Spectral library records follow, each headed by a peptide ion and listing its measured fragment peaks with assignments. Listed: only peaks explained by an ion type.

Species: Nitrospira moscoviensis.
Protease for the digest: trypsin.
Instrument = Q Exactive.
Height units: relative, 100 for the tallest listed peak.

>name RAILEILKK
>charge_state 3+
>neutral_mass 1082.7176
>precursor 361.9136
84.045 17% "immonium E-H2O"
84.082 33% "immonium K-NH3"
86.097 100% "immonium L/I"
102.056 26% "immonium E"
129.103 62% "y1-H2O"
130.087 12% "y1-NH3"
147.113 16% "y1"
215.140 5% "internal LE-CO"
228.146 9% "b2"
242.187 10% "internal LK"
243.135 6% "internal LE"
257.198 4% "y2-H2O"
275.208 13% "y2"
313.235 17% "a3"
341.230 38% "b3"
388.291 8% "y3"
426.319 10% "a4"
454.315 20% "b4"
501.377 6% "y4"
555.361 4% "a5"
583.358 14% "b5"
630.415 3% "y5"
//
Chance of being right: 99%

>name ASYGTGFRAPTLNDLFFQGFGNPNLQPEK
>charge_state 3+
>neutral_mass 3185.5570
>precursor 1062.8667
227.103 20% "internal PE"
258.146 11% "y2-H2O"
304.130 9% "b3-H2O"
325.188 20% "internal PNL"
333.157 10% "internal FQG"
343.163 13% "internal LND"
373.209 100% "y3"
453.247 28% "internal PNLQ"
483.258 13% "y4-H2O"
484.243 23% "y4-NH3"
501.269 9% "y4"
541.263 10% "internal PTLND"
614.357 8% "y5"
717.347 9% "b14-H2O^2"
726.350 10% "b14^2"
825.449 49% "y7"
840.402 13% "b8"
911.436 12% "b9"
939.486 8% "y8"
996.512 25% "y9"
1109.544 7% "b11"
1143.575 9% "y10"
1200.604 34% "y11"
1311.637 11% "y12-NH3"
1451.695 38% "b14"
1475.741 8% "y13"
1476.743 10% "y13 13C"
1564.784 14% "b15"
1683.856 12% "a16"
1711.851 14% "b16"
//
Chance of being right: 99%